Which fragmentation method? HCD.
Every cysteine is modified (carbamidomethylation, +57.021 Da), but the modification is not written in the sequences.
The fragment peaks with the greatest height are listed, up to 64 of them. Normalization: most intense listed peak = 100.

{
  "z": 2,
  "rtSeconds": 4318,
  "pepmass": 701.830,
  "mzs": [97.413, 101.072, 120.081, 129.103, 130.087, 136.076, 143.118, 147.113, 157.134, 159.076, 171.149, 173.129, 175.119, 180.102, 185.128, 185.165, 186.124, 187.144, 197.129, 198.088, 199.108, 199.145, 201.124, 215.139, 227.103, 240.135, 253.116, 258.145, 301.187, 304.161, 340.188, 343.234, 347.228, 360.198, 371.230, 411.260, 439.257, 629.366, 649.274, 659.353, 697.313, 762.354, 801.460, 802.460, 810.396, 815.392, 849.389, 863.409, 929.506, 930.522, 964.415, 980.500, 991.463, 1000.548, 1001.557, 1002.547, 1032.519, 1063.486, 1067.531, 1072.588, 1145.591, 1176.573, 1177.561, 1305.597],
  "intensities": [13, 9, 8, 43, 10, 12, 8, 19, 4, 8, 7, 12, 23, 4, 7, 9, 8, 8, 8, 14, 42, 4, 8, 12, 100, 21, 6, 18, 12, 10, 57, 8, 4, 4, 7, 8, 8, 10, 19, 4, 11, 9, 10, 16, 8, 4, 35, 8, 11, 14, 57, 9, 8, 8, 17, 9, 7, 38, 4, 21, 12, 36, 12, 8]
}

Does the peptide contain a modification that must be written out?
None.

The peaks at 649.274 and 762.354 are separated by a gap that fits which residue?
They sit 113.080 apart, and that matches leucine or isoleucine (L/I) (residue mass 113.084).

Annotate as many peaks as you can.
173.129 -> internal SI-CO, 175.119 -> y(1), 199.108 -> a(2), 201.124 -> internal SI, 227.103 -> b(2), 340.188 -> b(3), 360.198 -> y(3), 411.260 -> a(4), 439.257 -> b(4), 649.274 -> y(5), 762.354 -> y(6), 849.389 -> y(7), 964.415 -> y(8), 1063.486 -> y(9), 1176.573 -> y(10)

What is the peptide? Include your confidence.
PELVDSICENAR
Match confidence: fairly confident, 90%

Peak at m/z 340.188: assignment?
At m/z 340.188 the ion is b(3), which denotes the first 3 residues (PEL), charge 1+.

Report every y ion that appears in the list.
y1, y3, y5, y6, y7, y8, y9 and y10.